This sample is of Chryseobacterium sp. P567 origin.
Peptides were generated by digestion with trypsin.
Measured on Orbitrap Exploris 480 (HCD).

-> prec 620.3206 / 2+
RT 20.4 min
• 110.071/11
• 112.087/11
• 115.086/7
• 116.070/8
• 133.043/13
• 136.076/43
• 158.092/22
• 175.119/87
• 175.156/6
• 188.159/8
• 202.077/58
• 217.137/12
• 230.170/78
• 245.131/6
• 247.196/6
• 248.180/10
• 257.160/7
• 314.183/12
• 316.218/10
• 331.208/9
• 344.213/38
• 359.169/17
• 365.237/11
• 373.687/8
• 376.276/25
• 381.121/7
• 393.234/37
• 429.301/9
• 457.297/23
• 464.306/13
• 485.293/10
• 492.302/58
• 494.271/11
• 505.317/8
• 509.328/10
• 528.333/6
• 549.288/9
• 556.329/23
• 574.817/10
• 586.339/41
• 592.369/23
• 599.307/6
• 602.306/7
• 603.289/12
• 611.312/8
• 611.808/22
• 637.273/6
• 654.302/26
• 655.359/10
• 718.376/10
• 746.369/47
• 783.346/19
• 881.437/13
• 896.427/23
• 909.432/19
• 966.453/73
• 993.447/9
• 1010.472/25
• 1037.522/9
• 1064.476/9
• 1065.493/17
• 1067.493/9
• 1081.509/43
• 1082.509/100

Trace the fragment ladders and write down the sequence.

The precursor m/z of 620.3206 at charge 2+ translates to a neutral mass of 1238.627 Da.

Reading the y ions from the C-terminus, with water plus a proton (19.018) as the start:
y1 175.119: +156.101 = R
y? 331.208: +156.089 = maybe R, or G + V; order not shown
y? 494.271: +163.063 = Y
y? 654.302: +160.031 = C(+57.02)
y? 783.346: +129.044 = E
y? 896.427: +113.081 = L/I
From: last y ion; to: whole peptide (MH+); difference: 343.21 = N with the terminal +229.16

Here is the b series, read from the N-terminus and starting from a proton (1.007):
b1 344.213: +343.206 = N with the terminal +229.16
b2 457.297: +113.084 = L/I
b3 586.339: +129.042 = E
b4 746.369: +160.030 = C(+57.02)
b5 909.432: +163.063 = Y
b6 966.453: +57.021 = G
Last b -> MH+ - H2O (whole peptide): 255.17 = maybe R + V; order not shown

From b 966.453, y 175.119 and the neutral mass: 99.07 = V

This spectrum was matched to [TMT6plex]-NIEC[Carbamidomethyl]YGVR, which has a computed mass of 1238.628 Da. These steps cannot tell L from I.

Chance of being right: 99%
Peak identities: R-NH3 immonium at 112.087, C(cam) immonium at 133.043, Y immonium at 136.076, y1-NH3 at 158.092, y1 at 175.119, whole tag at 230.170, y2-NH3 at 257.160, y3-NH3 at 314.183, a1 at 316.218, y3 at 331.208, b1 at 344.213, int. C[Carbamidomethyl]YG at 381.121, a2 at 429.301, b2 at 457.297, y4 at 494.271, b3 at 586.339, parent-H2O^2+ at 611.312, parent-NH3^2+ at 611.808, y5-NH3 at 637.273, y5 at 654.302, a4 at 718.376, b4 at 746.369, y6 at 783.346, a5 at 881.437, y7 at 896.427, b5 at 909.432, b6 at 966.453